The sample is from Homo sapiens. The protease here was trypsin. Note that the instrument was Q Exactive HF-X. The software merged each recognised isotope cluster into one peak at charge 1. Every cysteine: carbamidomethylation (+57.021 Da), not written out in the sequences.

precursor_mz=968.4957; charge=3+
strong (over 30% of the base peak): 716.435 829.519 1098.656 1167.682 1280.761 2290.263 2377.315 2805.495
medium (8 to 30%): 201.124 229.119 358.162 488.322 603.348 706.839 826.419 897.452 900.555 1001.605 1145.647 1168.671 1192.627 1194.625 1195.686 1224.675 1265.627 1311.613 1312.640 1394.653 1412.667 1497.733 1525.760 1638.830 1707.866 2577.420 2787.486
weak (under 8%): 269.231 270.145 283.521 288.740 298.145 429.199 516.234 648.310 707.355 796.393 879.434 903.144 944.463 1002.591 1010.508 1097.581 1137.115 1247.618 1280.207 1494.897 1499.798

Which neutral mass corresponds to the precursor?
(m/z − 1.00728) × 3 = 2902.465 Da.

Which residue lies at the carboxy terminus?
R (arginine).

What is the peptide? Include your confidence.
{"VEEASPGRPSSVDTLLS[Phospho]PTALIDSILR": "99%"}

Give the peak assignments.
1098.656 is y10, 1280.761 is y12-H3PO4, 1167.682 is y11-H3PO4, 2290.263 is y22-H3PO4, 716.435 is y6, 829.519 is y7, 2377.315 is y23-H3PO4, 900.555 is y8, 1525.760 is b15, 229.119 is b2, 2577.420 is y25-H3PO4, 1412.667 is b14, 1145.647 is y22-H3PO4^2, 1001.605 is y9, 1638.830 is b16, 603.348 is y5, 201.124 is a2, 488.322 is y4, 1311.613 is b13, 1394.653 is b14-H2O, 358.162 is b3, 706.839 is b14^2, 1224.675 is y24-H3PO4^2, 826.419 is b8, 1194.625 is y22^2, 429.199 is b4, 1494.897 is y14-H3PO4, 516.234 is b5, 1137.115 is y21-H2O^2, 1010.508 is b10, 270.145 is int PTA